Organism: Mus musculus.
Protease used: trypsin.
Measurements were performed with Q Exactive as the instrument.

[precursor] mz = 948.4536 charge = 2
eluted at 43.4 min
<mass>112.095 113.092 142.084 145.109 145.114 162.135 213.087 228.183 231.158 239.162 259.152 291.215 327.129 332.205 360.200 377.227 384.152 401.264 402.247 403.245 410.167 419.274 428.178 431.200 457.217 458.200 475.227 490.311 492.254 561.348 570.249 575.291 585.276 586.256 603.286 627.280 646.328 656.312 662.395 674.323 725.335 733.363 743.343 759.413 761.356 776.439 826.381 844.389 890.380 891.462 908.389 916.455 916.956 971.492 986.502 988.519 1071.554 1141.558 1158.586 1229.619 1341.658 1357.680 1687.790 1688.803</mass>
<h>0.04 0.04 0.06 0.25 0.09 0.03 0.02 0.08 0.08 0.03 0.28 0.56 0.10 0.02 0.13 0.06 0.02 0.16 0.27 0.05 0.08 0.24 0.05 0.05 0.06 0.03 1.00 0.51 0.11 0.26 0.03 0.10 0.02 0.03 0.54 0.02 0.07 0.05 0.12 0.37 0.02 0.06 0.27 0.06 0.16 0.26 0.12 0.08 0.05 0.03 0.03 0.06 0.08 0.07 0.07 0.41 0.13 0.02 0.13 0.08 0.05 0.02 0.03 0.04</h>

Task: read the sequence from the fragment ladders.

Precursor (2+) at m/z 948.4536: neutral mass 1894.893 Da.

The y series is read from the C-terminus and starts from water plus a proton (19.018):
y1 291.215: +272.197 = K(+144.10)
y2 419.274: +128.059 = Q
y3 490.311: +71.037 = A
y4 561.348: +71.037 = A
y5 662.395: +101.047 = T
y6 776.439: +114.044 = N
y7 891.462: +115.023 = D
y8 988.519: +97.057 = P
Last y ion to MH+: 907.38 = residues not identified by this step

b series, read from the N-terminus, starting from a proton (1.007):
b1 259.152: +258.145 = N with the terminal +144.10
b2 360.200: +101.048 = T
b3 475.227: +115.027 = D
b4 603.286: +128.059 = Q
b5 674.323: +71.037 = A
b6 761.356: +87.033 = S
b7 908.389: +147.033 = M(+15.99)

The matched peptide reads (+144.10)-NTDQASM(+15.99)PDNTAAQK(+144.10) and has a calculated mass of 1894.893 Da.

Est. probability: 99%
Marked peaks: b3+ = 475.227, y1+ = 291.215, b4+ = 603.286, y3+ = 490.311, y8+ = 988.519, b5+ = 674.323, b1+ = 259.152, b6-H2O+ = 743.343, y2-NH3+ = 402.247, y6+ = 776.439, y4+ = 561.348, intact tag = 145.109, y2+ = 419.274, y2-H2O+ = 401.264, b6+ = 761.356, b2+ = 360.200, y10-CH4SO+ = 1158.586, y9-CH4SO+ = 1071.554, y5+ = 662.395, int PDN = 327.129, a4+ = 575.291, a1+ = 231.158, b7-CH4SO+ = 844.389, prec-CH4SO++ M+1 = 916.956, y11-CH4SO+ = 1229.619, y8-NH3+ = 971.492, a5+ = 646.328, y6-NH3+ = 759.413, a6+ = 733.363, b3-H2O+ = 457.217, prec-CH4SO++ = 916.455, b7-H2O+ = 890.380, b5-H2O+ = 656.312, int PDNT = 428.178, y7+ = 891.462, b7+ = 908.389, b4-NH3+ = 586.256, int PDNTAA = 570.249, b3-NH3+ = 458.200, int PD = 213.087, a2+ = 332.205, y12-CH4SO+ = 1357.680, b4-H2O+ = 585.276